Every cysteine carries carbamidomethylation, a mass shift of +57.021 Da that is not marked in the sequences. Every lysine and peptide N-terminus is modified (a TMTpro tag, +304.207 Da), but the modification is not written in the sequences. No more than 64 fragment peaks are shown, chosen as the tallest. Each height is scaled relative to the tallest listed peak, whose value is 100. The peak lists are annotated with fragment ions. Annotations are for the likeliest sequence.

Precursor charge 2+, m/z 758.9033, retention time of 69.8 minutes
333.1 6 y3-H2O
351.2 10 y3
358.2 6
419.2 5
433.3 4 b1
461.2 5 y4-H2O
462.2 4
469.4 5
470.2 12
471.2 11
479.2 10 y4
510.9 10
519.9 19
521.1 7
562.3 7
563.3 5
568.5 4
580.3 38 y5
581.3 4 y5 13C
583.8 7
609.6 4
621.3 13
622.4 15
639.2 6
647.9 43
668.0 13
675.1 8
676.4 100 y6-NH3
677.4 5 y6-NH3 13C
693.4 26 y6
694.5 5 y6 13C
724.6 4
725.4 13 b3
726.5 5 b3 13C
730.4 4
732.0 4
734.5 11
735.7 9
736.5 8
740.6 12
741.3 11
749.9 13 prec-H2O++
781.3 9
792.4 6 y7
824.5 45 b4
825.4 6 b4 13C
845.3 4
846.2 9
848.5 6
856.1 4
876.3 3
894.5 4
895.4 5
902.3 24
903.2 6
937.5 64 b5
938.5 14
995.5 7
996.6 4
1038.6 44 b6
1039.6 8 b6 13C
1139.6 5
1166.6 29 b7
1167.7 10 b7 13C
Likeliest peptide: QEYVLTQQGF (secure)
Chemical formula: C63[13C]7H106N14[15N]2O21
Precursor mass error: +1.7 ppm
Explained intensity: 55%
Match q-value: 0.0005
Neutral mass: 1515.792 Da

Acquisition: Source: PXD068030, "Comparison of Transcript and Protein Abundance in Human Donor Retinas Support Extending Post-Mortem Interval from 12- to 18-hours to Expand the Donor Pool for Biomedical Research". The sample was sourced from Homo sapiens. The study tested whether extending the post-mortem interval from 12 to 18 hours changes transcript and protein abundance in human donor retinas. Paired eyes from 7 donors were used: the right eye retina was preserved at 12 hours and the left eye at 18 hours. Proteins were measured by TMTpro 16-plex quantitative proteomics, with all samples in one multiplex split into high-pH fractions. Retina punches were lysed in SDS/TEAB by bead beating and sonication, then S-Trap trypsin digested and TMTpro 16-plex labelled. The mixture was split into 20 online high-pH fractions, then run on low-pH 140-min RP LC on an Orbitrap Eclipse with SPS-MS3. Conditions of this sample: material: retina (macular punch inferior to fovea); mixed in multiplex: post-mortem interval 12 h and 18 h, 7 donors; fraction: high pH fraction 21% acetonitrile. Cleaved with trypsin. MS2 spectra: CID, acquired on Orbitrap Eclipse. Low-resolution MS/MS; allow 0.5 m/z on fragment masses.